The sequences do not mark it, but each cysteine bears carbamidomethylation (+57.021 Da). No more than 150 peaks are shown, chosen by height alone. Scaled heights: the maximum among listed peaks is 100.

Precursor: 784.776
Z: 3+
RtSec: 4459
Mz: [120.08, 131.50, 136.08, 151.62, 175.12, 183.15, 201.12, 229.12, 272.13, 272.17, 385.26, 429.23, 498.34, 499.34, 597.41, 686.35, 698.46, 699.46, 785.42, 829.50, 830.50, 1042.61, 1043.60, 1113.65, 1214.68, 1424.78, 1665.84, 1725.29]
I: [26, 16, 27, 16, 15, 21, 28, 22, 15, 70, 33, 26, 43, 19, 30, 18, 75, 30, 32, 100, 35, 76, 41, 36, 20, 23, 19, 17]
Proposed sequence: LDVTPLSLGLETAGGVMTVLIPR (very high, 98%)
Modifications: none
Elemental formula: C105H182N26O32S
Calculated mass: 2351.3134 Da
Bond coverage: 13 of 22
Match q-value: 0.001
Cleavage: one end was not made by the enzyme
Residues the ladder does not order: L1-D2, V3-T4, P5-E11
Fragment annotation: 175.12 -> y1, 272.17 -> y2, 385.26 -> y3, 498.34 -> y4, 597.41 -> y5, 698.46 -> y6, 829.50 -> y7, 1042.61 -> y10, 1113.65 -> y11, 1214.68 -> y12, 229.12 -> b2, 429.23 -> b4, 1424.78 -> b15, 201.12 -> a2, 499.34 -> y4+i, 699.46 -> y6+i, 830.50 -> y7+i, 1043.60 -> y10+i

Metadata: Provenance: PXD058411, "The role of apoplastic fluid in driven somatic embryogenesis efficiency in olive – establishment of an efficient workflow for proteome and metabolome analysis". The sample was taken from Olea europaea subsp. europaea. Sample conditions: strain: cultivar Galega vulgar, embryogenic line; material: conditioned culture medium (secretome). Digested with trypsin. Spectrometer: Orbitrap Exploris 240.